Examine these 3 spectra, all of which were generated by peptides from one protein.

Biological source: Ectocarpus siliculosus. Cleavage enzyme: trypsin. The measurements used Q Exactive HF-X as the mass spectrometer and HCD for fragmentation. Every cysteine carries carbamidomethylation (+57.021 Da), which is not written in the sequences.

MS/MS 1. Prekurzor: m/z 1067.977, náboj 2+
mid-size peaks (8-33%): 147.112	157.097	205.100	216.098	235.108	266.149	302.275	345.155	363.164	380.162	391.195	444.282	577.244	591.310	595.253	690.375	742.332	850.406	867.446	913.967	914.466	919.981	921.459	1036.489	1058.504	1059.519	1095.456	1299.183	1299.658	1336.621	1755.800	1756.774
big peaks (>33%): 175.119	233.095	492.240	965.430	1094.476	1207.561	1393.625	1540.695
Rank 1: TMFSQFGELEDCVVTTDR
Probability: 0.99
Also possible: none
Annotated peaks: 175.119 y1; 391.195 y3; 492.240 y4; 591.310 y5; 690.375 y6; 850.406 y7; 965.430 y8; 1094.476 y9; 1207.561 y10; 1393.625 y12; 1540.695 y13; 1755.800 y15; 233.095 b2; 380.162 b3; 595.253 b5; 577.244 b5-H2O; 205.100 a2; 216.098 SQ internal; 235.108 FS internal; 345.155 FSQ-H2O internal; 363.164 FSQ internal

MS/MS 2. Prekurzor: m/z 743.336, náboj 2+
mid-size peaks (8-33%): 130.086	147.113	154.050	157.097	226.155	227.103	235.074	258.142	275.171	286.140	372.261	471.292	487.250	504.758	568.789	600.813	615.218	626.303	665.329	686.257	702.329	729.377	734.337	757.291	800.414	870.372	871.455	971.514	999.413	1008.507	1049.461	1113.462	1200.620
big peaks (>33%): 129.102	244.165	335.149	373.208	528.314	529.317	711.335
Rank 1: SM[Oxidation]DGAHAALENPEK
Probability: 0.99
Also possible: none
Annotated peaks: 147.113 y1; 373.208 y3; 487.250 y4; 729.377 y6; 800.414 y7; 871.455 y8; 1008.507 y9; 504.758 y9 2+; 568.789 y11 2+; 626.303 y12 2+; 235.074 b2; 615.218 b6; 686.257 b7; 757.291 b8; 870.372 b9; 999.413 b10; 1113.462 b11; 129.102 y1-H2O; 130.086 y1-NH3; 258.142 y2-H2O; 1049.461 b11-CH4SO; 711.335 prec-CH4SO 2+; 734.337 prec-H2O 2+; 227.103 PE internal

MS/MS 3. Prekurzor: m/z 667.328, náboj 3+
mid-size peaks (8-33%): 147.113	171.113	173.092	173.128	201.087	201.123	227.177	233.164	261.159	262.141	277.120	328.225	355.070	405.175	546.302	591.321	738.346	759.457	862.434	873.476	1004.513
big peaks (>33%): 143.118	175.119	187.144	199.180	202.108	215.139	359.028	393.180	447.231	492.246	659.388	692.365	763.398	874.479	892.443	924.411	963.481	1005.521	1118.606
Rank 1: AVFEQYGEIAEATVVMDK
Probability: 0.99
Also possible: none
Annotated peaks: 147.113 y1; 262.141 y2; 393.180 y3; 492.246 y4; 591.321 y5; 692.365 y6; 763.398 y7; 892.443 y8; 963.481 y9; 171.113 b2; 738.346 b6; 924.411 b8; 143.118 a2; 405.175 FEQ internal
Likely co-fragmented peptide: TLLMDVLVGQSR, charge 2, m/z 666.37; its peaks: 175.119 y1; 215.139 b2; 328.225 b3; 447.231 y4; 546.302 y5; 659.388 y6; 873.476 y8; 1004.513 y9

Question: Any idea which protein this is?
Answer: RRM domain-containing protein (Uncharacterized, D7FN41).

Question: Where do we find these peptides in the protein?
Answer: AVFEQYGEIAEATVVMDK (181-198), SMDGAHAALENPEK (213-226), TMFSQFGELEDCVVTTDR (299-316).

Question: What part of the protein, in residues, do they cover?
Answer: That is 50 of 470 residues, so 11%.